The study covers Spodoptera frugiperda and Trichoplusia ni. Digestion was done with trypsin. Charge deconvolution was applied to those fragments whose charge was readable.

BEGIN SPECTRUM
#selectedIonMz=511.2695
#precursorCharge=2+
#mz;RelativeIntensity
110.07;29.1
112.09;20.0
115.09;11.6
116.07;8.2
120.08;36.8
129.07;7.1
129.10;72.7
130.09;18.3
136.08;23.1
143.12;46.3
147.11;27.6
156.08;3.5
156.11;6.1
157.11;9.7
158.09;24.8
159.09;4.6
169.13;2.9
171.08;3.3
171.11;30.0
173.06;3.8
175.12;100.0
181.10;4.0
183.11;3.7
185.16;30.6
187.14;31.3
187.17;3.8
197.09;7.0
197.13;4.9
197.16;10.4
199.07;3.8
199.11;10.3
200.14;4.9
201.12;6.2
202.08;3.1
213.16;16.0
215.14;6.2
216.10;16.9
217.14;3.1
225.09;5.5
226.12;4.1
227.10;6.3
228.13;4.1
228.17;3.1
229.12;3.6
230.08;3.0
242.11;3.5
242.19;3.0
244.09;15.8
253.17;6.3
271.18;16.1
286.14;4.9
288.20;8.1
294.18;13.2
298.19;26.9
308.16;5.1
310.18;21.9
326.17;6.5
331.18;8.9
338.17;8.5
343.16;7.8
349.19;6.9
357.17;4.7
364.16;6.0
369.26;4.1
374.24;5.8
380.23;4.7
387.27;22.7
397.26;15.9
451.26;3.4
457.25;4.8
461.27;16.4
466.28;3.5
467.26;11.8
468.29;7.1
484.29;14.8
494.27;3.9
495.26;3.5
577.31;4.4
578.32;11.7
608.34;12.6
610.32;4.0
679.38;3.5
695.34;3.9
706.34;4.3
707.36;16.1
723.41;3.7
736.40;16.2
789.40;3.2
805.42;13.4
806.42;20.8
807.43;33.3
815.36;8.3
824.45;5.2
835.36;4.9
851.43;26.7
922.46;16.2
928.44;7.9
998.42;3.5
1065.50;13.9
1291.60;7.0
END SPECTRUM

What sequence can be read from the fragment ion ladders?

The 2+ precursor at m/z 511.2695 corresponds to a neutral mass of 1020.524 Da.

y ladder as read from the C-terminus, with water plus a proton (19.018) as the base:
y1 147.11: +128.09 = K
y3 374.24: +227.13 = a gap that fits A + R, or L/I + N, or Q + V (order open)
y4 461.27: +87.03 = S
y5 608.34: +147.07 = F
y6 679.38: +71.04 = A
y7 736.40: +57.02 = G
y8 851.43: +115.03 = D
y9 922.46: +71.03 = A
Intact peptide (MH+) less the final y ion: 99.07 = V

Stepping through the b ions from the N-terminus, beginning from a proton (1.007):
b2 171.11: +170.10 = a gap that fits A + V, or G + L/I (order open)
b3 286.14: +115.03 = D
b4 343.16: +57.02 = G

Together the steps give VADGAFS[227.13]K, with each open stretch written as its mass.

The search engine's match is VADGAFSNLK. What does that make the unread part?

The gap of 227.13 is NL, calculated 227.127.
Its calculated mass is 1020.524 Da, and the precursor gives 1020.524.

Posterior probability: 99%
Ions assigned:
| m/z | ion |
|---|---|
| 147.11 | y1 |
| 374.24 | y3 |
| 461.27 | y4 |
| 608.34 | y5 |
| 679.38 | y6 |
| 736.40 | y7 |
| 851.43 | y8 |
| 922.46 | y9 |
| 171.11 | b2 |
| 286.14 | b3 |
| 343.16 | b4 |
| 129.10 | y1-H2O |
| 130.09 | y1-NH3 |
| 242.19 | y2-H2O |
| 143.12 | a2 |
| 244.09 | int. ADG |
| 120.08 | immonium F |